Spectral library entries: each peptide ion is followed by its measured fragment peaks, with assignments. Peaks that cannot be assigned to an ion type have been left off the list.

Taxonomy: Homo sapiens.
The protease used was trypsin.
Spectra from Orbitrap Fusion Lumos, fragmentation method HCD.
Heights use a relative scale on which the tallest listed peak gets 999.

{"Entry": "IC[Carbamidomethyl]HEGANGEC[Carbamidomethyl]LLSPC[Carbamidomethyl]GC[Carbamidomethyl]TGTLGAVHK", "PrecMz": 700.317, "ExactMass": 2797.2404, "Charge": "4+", "mz_values": [110.071, 133.043, 246.126, 258.090, 266.161, 274.121, 284.171, 484.697, 511.298, 540.223, 556.203, 564.713, 621.255, 624.383, 630.795, 631.296, 668.282, 670.315, 679.320, 713.830, 722.837, 779.379, 782.325, 782.451, 839.346, 883.499, 915.937, 968.388, 1037.410, 1043.524, 1100.550, 1128.418, 1241.502, 1260.583, 1357.635], "intensity_values": [58, 191, 94, 87, 61, 132, 149, 99, 166, 64, 98, 146, 67, 117, 84, 96, 85, 79, 999, 63, 618, 197, 101, 131, 102, 114, 77, 313, 101, 83, 164, 172, 113, 88, 128], "label": ["imm. H", "imm. C(cam)", "a2", "int(PC[Carbamidomethyl])", "y2-18", "b2", "y2", "b9^2+", "y5", "b4", "b10-17^2+", "b10^2+", "b11^2+", "y6", "y12^2+", "y12^2+ isotope", "b6", "y13-18^2+", "y13^2+", "y14-18^2+", "y14^2+", "y15^2+", "b7", "y8", "b8", "y9", "y17^2+", "b9", "b19^2+", "y10", "y11", "b10", "b11", "y12", "y13"]}
P(correct): 99%

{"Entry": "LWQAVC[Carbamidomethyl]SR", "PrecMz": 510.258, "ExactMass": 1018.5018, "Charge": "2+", "mz_values": [159.091, 175.119, 272.175, 300.170, 351.671, 422.181, 521.250, 592.287, 703.318, 720.345, 906.426], "intensity_values": [82, 97, 236, 194, 70, 100, 148, 454, 141, 999, 104], "label": ["imm. W", "y1", "a2", "b2", "y6-18^2+", "y3", "y4", "y5", "y6-17", "y6", "y7"]}
P(correct): 99%

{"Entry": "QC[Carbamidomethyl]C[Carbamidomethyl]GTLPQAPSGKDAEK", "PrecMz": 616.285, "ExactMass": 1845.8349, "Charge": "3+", "mz_values": [129.102, 133.043, 147.113, 226.118, 272.070, 289.096, 297.156, 301.096, 319.107, 416.214, 564.289, 589.186, 590.172, 610.283, 620.831, 699.865, 702.270, 720.281, 734.369, 779.880, 813.410, 831.421, 902.458, 1127.569], "intensity_values": [114, 85, 148, 459, 84, 76, 191, 73, 94, 412, 778, 105, 78, 120, 96, 122, 413, 273, 155, 134, 75, 999, 378, 290], "label": ["y1-18", "imm. C(cam)", "y1", "int(PQ)", "b2-17", "b2", "int(PQA)", "int(C[Carbamidomethyl]GT-18)", "int(C[Carbamidomethyl]GT)", "y8^2+", "y11^2+", "b5-18", "b5-17", "prec-18^3+", "y12^2+", "y14^2+", "b6-18", "b6", "y7", "y15^2+", "y8-18", "y8", "y9", "y11"]}
P(correct): 99%

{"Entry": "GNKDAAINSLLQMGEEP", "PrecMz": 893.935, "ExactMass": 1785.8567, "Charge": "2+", "mz_values": [116.070, 187.071, 227.102, 242.150, 245.113, 259.092, 298.103, 315.166, 316.114, 318.112, 386.204, 415.193, 428.250, 446.170, 447.154, 486.231, 557.268, 562.218, 670.351, 690.277, 784.394, 871.427, 967.485, 984.510, 1080.567, 1097.594, 1208.628, 1225.651, 1356.692, 1542.756, 1671.799], "intensity_values": [449, 385, 999, 160, 122, 200, 102, 190, 416, 203, 106, 171, 158, 97, 482, 215, 328, 120, 559, 105, 173, 134, 104, 371, 108, 414, 122, 440, 236, 250, 145], "label": ["y1", "int(DA)", "y2-18", "int(LQ)", "y2", "int(EE)", "int(GEE-18)", "int(KDA)", "int(GEE)", "int(MGE)", "int(KDAA)", "b4", "int(INSL)", "int(QMGE)", "int(MGEE)", "b5", "b6", "y5", "b7", "y6", "b8", "b9", "b10-17", "b10", "b11-17", "b11", "b12-17", "b12", "b13", "b15", "b16"]}
P(correct): 99%